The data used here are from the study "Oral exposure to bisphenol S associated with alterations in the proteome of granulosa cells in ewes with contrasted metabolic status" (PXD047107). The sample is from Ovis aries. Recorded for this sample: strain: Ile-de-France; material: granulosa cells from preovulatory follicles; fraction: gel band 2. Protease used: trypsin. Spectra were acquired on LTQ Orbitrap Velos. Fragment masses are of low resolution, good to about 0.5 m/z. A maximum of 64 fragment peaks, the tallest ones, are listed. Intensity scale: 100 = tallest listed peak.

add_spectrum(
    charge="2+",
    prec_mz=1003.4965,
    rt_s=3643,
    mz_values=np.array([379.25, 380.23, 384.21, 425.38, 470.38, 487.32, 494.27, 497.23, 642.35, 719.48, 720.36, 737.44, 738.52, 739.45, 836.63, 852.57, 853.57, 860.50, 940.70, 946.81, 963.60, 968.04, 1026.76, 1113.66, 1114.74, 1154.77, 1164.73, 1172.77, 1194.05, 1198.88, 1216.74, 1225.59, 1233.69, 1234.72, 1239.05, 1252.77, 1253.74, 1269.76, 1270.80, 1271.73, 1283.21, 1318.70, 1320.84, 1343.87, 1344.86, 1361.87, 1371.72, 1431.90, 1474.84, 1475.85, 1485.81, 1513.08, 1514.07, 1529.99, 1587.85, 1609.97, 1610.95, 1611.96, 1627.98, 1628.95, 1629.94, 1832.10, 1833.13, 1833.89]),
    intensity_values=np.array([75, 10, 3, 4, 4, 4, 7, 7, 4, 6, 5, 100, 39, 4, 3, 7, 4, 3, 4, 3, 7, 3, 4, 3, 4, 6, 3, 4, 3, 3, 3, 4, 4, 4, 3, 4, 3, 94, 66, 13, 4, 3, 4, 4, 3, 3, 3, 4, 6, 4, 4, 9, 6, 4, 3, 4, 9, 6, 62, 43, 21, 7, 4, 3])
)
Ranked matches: none found